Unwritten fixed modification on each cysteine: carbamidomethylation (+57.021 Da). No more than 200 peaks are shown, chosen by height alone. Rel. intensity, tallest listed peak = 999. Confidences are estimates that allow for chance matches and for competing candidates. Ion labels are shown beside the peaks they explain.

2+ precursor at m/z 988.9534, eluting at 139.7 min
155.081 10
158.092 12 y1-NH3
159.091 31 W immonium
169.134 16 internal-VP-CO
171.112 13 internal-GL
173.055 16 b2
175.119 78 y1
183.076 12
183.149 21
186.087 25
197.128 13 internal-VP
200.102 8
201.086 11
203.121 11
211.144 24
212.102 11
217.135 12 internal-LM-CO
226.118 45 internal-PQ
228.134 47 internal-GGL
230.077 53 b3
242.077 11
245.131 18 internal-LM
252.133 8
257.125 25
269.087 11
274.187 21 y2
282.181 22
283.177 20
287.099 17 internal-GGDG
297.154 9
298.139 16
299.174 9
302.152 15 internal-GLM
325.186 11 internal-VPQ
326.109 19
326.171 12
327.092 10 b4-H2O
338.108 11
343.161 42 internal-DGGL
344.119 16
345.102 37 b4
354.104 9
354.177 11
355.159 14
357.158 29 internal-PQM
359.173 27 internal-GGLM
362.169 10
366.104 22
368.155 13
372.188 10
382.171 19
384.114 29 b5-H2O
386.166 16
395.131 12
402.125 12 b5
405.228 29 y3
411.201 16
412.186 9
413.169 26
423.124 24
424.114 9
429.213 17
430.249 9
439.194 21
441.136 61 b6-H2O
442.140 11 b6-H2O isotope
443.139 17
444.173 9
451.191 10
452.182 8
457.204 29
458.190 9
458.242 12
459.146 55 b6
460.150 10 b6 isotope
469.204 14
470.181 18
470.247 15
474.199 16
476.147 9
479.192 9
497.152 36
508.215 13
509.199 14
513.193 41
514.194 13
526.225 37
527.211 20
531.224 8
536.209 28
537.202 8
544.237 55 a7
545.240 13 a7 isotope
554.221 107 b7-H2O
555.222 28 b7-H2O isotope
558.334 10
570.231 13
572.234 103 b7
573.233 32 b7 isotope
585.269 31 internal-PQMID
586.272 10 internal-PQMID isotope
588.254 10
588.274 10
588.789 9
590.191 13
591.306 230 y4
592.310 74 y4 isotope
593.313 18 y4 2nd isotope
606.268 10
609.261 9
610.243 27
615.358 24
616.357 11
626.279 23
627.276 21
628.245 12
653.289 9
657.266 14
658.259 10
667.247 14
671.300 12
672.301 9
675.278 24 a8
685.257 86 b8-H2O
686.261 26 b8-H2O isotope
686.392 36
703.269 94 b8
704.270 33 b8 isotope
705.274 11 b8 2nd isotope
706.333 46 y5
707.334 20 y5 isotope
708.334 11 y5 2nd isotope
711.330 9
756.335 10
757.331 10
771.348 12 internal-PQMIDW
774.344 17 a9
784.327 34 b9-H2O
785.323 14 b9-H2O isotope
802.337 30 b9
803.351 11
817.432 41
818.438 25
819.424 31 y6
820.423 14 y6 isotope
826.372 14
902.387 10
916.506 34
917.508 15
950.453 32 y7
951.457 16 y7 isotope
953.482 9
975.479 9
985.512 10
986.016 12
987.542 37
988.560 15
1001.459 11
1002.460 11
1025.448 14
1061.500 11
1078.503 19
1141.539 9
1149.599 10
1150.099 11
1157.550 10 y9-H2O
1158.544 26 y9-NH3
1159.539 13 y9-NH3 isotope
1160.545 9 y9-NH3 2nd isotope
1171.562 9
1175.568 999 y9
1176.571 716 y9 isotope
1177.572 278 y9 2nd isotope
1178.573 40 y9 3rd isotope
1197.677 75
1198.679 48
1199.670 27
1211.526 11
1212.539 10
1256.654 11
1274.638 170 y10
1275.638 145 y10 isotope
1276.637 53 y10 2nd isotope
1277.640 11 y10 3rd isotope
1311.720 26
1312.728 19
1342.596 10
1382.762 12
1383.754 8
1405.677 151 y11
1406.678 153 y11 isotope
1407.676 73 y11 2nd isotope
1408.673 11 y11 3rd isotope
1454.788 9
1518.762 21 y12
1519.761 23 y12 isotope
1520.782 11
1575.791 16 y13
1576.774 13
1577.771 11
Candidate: DGGDGGLMVPQMIDWMVR, secure, 99%
Formula: C84H133N23O26S3; Calculated mass: 1975.8954 Da; Explained intensity: 72%; Taxon: Ruegeria pomeroyi; Stretches of unproven order: D1-G2, P10-Q11
Likely co-fragmented peptide: EAGQPVEAENWMVAAANPLAVMAGGNVLR/3 at m/z 989.16, with 201.086 is b2, 386.166 is b4, 558.334 is y5, 615.358 is y6, 686.392 is y7, 711.330 is b7, 817.432 is y8, 916.506 is y9, 987.542 is y10, 1025.448 is b10, 1197.677 is y12, 1211.526 is b11, 1311.720 is y13, 1382.762 is y14

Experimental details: Species in the dataset: Alteromonas macleodii and Ruegeria pomeroyi DSS-3. Sample conditions: strain: DSS-3; material: cells; medium: glucose + acetate. Proteolysis was carried out with trypsin. The peptides were measured on Orbitrap Fusion.